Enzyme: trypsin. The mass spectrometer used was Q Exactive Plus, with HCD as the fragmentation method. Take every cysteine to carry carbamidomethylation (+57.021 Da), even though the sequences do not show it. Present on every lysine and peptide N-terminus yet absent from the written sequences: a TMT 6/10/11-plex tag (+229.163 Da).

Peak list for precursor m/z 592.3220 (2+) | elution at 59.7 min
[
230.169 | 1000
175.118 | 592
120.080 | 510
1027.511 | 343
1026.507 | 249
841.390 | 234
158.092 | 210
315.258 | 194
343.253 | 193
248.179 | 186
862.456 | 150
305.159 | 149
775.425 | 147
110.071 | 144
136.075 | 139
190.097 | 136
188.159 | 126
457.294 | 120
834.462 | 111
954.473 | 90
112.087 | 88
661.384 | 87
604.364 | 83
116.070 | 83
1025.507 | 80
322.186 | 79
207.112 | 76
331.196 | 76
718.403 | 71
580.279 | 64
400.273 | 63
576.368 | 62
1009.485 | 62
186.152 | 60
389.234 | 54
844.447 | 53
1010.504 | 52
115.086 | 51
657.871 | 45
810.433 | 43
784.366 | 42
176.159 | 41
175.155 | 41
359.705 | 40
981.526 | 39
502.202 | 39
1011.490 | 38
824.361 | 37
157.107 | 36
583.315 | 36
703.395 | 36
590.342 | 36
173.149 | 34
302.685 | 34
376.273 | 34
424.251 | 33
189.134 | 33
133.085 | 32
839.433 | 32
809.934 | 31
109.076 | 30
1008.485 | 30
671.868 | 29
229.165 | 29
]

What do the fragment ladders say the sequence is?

The neutral mass calculated from the precursor m/z 592.3220 and charge 2+ is 1182.629 Da.

y ladder, read from the C-terminal end, beginning with water plus a proton (19.018):
y1 175.118: +156.100 = R
y2 322.186: +147.068 = F
y ion 580.279: +258.093 = possibly E + E
y ion 784.366: +204.087 = a gap that could be F + G
y ion 841.390: +57.024 = G
MH+ minus the last y ion: 342.25 = L/I with the terminal +229.16

b ladder, starting at 1.007 for a proton, read from the N-terminus:
b1 343.253: +342.246 = L/I with the terminal +229.16
b2 400.273: +57.020 = G
b3 457.294: +57.021 = G
b4 604.364: +147.070 = F
b5 661.384: +57.020 = G
b6 718.403: +57.019 = G
b7 775.425: +57.022 = G
b8 862.456: +87.031 = S
What is left from the last b ion to MH+ less water: 303.17 = a gap that could be F + R

The spectrum matches LGGFGGGSFR, whose calculated mass is 1182.635 Da. The mass differences alone cannot distinguish L from I.

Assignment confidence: very high
Assignments:
  230.169 whole tag
  175.118 y1
  120.080 imm(F)
  841.390 y9
  158.092 y1-NH3
  315.258 a1
  343.253 b1
  862.456 b8
  305.159 y2-NH3
  775.425 b7
  457.294 b3
  834.462 a8
  112.087 imm(R-NH3)
  661.384 b5
  604.364 b4
  322.186 y2
  718.403 b6
  580.279 y6
  400.273 b2
  576.368 a4
  844.447 b8-H2O
  784.366 y8
  824.361 y9-NH3
  157.107 y1-H2O
  583.315 precursor-H2O(2+)